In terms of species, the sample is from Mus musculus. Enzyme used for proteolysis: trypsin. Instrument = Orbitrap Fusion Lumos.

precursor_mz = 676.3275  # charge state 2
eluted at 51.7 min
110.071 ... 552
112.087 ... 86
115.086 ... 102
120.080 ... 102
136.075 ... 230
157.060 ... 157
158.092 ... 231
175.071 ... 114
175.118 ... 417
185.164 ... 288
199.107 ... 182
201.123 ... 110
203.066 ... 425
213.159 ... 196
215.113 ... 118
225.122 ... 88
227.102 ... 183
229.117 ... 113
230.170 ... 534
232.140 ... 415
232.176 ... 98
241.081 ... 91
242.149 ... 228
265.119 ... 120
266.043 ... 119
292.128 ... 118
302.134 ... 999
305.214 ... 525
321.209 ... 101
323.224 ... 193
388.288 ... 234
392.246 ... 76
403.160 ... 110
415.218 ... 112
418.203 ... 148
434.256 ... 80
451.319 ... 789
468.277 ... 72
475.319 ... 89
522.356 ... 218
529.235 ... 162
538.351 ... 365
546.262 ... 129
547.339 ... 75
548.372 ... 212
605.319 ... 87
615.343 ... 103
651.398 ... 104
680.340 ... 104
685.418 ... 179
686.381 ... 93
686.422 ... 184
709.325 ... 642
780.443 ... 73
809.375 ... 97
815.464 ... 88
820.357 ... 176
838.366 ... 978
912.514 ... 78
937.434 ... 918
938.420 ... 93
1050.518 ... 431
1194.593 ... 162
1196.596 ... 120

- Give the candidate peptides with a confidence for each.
  SDVLVEYQGEGR
Certainty: 0.99
Other candidates: -

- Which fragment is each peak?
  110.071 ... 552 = ?
112.087 ... 86 = imm(R-NH3)
115.086 ... 102 = ?
120.080 ... 102 = ?
136.075 ... 230 = imm(Y)
157.060 ... 157 = ?
158.092 ... 231 = y1-NH3
175.071 ... 114 = a2
175.118 ... 417 = y1
185.164 ... 288 = internal VL-CO
199.107 ... 182 = ?
201.123 ... 110 = internal VE-CO
203.066 ... 425 = b2
213.159 ... 196 = internal VL
215.113 ... 118 = y2-NH3
225.122 ... 88 = ?
227.102 ... 183 = ?
229.117 ... 113 = internal VE
230.170 ... 534 = ?
232.140 ... 415 = y2
232.176 ... 98 = ?
241.081 ... 91 = ?
242.149 ... 228 = ?
265.119 ... 120 = ?
266.043 ... 119 = ?
292.128 ... 118 = internal YQ
302.134 ... 999 = b3
305.214 ... 525 = ?
321.209 ... 101 = ?
323.224 ... 193 = ?
388.288 ... 234 = ?
392.246 ... 76 = ?
403.160 ... 110 = ?
415.218 ... 112 = b4
418.203 ... 148 = y4
434.256 ... 80 = ?
451.319 ... 789 = ?
468.277 ... 72 = ?
475.319 ... 89 = ?
522.356 ... 218 = ?
529.235 ... 162 = y5-NH3
538.351 ... 365 = ?
546.262 ... 129 = y5
547.339 ... 75 = ?
548.372 ... 212 = ?
605.319 ... 87 = ?
615.343 ... 103 = ?
651.398 ... 104 = ?
680.340 ... 104 = ?
685.418 ... 179 = ?
686.381 ... 93 = ?
686.422 ... 184 = ?
709.325 ... 642 = y6
780.443 ... 73 = ?
809.375 ... 97 = ?
815.464 ... 88 = ?
820.357 ... 176 = y7-H2O
838.366 ... 978 = y7
912.514 ... 78 = ?
937.434 ... 918 = y8
938.420 ... 93 = ?
1050.518 ... 431 = y9
1194.593 ... 162 = ?
1196.596 ... 120 = ?

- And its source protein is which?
  N-acetylglucosamine-6-sulfatase (Gns, Q8BFR4), residues 402 to 413.

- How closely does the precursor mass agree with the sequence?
  The calculated value is m/z 676.3281, and the resulting error is -0.8 ppm.

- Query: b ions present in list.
  b2, b3 and b4.

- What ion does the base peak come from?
  Ion b3 is the peak at m/z 302.134: the first 3 residues (SDV), charge 1+.